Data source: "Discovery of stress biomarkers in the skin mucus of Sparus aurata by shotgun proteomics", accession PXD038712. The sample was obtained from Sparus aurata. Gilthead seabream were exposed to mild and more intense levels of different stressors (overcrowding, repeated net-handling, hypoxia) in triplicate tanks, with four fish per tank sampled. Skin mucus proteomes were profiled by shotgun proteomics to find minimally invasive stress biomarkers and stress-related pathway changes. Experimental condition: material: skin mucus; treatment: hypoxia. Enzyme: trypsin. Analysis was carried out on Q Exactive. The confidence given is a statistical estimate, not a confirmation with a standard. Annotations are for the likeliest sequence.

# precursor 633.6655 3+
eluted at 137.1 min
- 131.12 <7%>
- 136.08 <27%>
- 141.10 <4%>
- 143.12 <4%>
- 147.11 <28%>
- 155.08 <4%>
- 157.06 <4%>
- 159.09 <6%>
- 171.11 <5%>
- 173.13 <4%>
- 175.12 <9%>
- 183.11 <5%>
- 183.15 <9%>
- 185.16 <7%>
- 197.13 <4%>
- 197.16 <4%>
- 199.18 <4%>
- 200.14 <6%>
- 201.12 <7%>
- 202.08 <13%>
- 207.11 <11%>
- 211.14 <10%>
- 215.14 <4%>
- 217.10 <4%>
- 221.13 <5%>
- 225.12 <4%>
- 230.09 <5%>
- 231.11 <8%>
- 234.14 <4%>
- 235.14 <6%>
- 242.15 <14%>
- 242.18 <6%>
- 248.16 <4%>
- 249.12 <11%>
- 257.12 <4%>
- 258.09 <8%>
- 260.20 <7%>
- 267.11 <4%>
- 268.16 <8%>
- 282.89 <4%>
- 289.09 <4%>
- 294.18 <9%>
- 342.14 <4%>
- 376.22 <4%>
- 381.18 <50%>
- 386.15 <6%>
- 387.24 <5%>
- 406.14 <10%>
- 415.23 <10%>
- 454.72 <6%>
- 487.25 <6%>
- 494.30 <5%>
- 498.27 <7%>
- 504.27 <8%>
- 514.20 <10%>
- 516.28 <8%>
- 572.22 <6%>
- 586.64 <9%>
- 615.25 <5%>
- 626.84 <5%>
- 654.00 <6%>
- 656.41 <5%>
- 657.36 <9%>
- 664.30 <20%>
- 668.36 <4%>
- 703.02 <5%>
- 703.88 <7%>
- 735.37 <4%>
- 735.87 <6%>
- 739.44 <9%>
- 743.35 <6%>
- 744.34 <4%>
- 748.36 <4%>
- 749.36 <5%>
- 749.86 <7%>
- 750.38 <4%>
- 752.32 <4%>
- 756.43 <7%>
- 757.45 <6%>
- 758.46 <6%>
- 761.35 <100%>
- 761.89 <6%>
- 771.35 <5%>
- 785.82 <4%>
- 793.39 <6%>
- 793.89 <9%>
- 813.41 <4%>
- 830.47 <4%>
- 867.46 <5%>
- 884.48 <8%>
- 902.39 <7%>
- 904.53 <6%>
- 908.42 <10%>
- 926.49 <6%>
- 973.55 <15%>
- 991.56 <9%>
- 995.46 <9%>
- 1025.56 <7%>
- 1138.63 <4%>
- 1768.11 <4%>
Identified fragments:
y(1) +K 147.11
y(2) +T 248.16
y(3) +Q 376.22
y(4) +Q 504.27
y(5) +C(cam) 664.30
y(6) +P 761.35
y(6)(2+) 381.18
y(7) +F 908.42
y(7)(2+) 454.72
y(8) +S 995.46
b(2) +KL 242.18
b(6) 656.41
b(7) +T 757.45
b(8) +F 904.53
b(9) +S 991.56
b(10) +F 1138.63
y(4)-NH3 487.25
y(6)-H2O 743.35
y(6)-NH3 744.34
b(7)-H2O 739.44
b(9)-H2O 973.55
int PLG 268.16
int PC(cam)Q 386.15
int PLGF 415.23
int PC(cam)QQ 514.20
int PLGFT 516.28
int PC(cam)QQT 615.25
Hits:
- KLPLGFTFSFPC(cam)QQTK | secure
Monoisotopic mass: 1897.9760 Da
Error: -0.7 ppm
Intensity explained: 44%
Bond coverage: 11 of 15
Order taken from the database: K1-L2, P3-F6